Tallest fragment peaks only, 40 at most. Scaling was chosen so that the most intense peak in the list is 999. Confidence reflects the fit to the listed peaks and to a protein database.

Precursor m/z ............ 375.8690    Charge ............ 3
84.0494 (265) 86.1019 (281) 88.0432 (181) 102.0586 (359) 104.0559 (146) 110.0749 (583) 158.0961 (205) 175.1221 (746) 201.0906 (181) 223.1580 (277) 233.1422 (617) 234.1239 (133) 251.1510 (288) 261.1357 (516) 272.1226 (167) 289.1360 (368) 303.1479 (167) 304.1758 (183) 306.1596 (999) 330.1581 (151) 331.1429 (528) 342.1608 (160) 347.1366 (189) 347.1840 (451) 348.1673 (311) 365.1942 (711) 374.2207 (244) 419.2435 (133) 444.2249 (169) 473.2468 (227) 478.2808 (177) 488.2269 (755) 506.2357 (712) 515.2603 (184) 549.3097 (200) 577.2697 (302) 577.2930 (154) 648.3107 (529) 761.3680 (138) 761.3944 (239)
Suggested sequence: NIHIAAEAMR (confidence 99%)
Modifications: none
Explained intensity: 52%
Bond coverage: 6 of 9
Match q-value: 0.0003
Order not shown by the fragments: N1-H3, E7-A8
Ions assigned:
84.0494 (265)[?] 86.1019 (281)[?] 88.0432 (181)[?] 102.0586 (359)[?] 104.0559 (146)[?] 110.0749 (583)[?] 158.0961 (205)[?] 175.1221 (746)[y1] 201.0906 (181)[?] 223.1580 (277)[?] 233.1422 (617)[?] 234.1239 (133)[?] 251.1510 (288)[internal IH] 261.1357 (516)[?] 272.1226 (167)[internal AAE] 289.1360 (368)[y5^2] 303.1479 (167)[?] 304.1758 (183)[?] 306.1596 (999)[y2] 330.1581 (151)[?] 331.1429 (528)[?] 342.1608 (160)[?] 347.1366 (189)[?] 347.1840 (451)[b3-H2O] 348.1673 (311)[b3-NH3] 365.1942 (711)[b3] 374.2207 (244)[?] 419.2435 (133)[?] 444.2249 (169)[?] 473.2468 (227)[?] 478.2808 (177)[b4] 488.2269 (755)[y4-H2O] 506.2357 (712)[y4] 515.2603 (184)[?] 549.3097 (200)[b5] 577.2697 (302)[y5] 577.2930 (154)[?] 648.3107 (529)[y6] 761.3680 (138)[?] 761.3944 (239)[y7]

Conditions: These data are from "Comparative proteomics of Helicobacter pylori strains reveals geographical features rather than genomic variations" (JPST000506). The sample: organism: Helicobacter pylori. Proteins were digested with trypsin.